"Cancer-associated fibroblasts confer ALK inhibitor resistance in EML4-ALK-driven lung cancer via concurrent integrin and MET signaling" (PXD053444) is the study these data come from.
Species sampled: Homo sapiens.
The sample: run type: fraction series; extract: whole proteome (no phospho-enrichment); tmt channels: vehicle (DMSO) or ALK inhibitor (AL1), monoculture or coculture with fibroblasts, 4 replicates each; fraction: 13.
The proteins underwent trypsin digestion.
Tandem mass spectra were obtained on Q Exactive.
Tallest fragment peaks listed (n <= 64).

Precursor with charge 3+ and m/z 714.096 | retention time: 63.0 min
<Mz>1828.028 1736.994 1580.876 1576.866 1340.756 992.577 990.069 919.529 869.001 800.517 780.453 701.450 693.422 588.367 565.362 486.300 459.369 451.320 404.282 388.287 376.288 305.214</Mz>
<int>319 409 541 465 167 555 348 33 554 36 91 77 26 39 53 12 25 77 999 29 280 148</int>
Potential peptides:
* [TMTpro]-VPSLVGSFIRSQNK[TMTpro]: almost certain, 99%
Modifications: a TMTpro tag on the N-terminus and a TMTpro tag on K14 | Explained intensity: 57% | Cleavages seen: 8 of 13 | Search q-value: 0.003 | Order taken from the database: P2-S3, G6-R10
Peaks accounted for: y1 (451.320) | y2 (565.362) | y3 (693.422) | y4 (780.453) | y9 (1340.756) | y13 (1736.994) | y13++ (869.001) | b1 (404.282) | b3 (588.367) | b4 (701.450) | b5 (800.517) | y5-NH3 (919.529) | a1 (376.288) | whole tag (305.214)